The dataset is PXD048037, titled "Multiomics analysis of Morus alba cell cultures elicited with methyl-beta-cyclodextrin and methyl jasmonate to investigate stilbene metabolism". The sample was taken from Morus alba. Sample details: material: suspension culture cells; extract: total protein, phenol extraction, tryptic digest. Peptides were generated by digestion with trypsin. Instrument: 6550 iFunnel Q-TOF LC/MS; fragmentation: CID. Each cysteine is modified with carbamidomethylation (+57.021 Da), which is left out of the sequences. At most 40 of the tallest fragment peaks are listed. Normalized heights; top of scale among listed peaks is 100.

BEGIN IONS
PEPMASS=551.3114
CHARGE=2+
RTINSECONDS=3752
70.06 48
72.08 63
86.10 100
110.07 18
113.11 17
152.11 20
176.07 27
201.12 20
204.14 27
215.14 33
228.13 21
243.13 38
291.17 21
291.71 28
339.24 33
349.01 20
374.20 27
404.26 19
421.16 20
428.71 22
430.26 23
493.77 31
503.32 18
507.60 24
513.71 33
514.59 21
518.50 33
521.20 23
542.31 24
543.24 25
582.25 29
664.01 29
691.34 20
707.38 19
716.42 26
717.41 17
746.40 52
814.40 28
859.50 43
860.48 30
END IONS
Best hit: ELINEVLSGK
Assignment confidence: secure
PTMs: none | Chemical formula: C48H84N12O17 | Mass error: +0.5 ppm | Intensity explained: 37% | Bonds covered: 6 of 9 | Order taken from the database: E1-L2, N4-E5, G9-K10
Peak identities: 204.14 (y2); 291.17 (y3); 404.26 (y4); 503.32 (y5); 746.40 (y7); 859.50 (y8); 243.13 (b2); 215.14 (a2); 542.31 (parent-H2O^2+); 72.08 (Imm-V); 86.10 (Imm-L/I)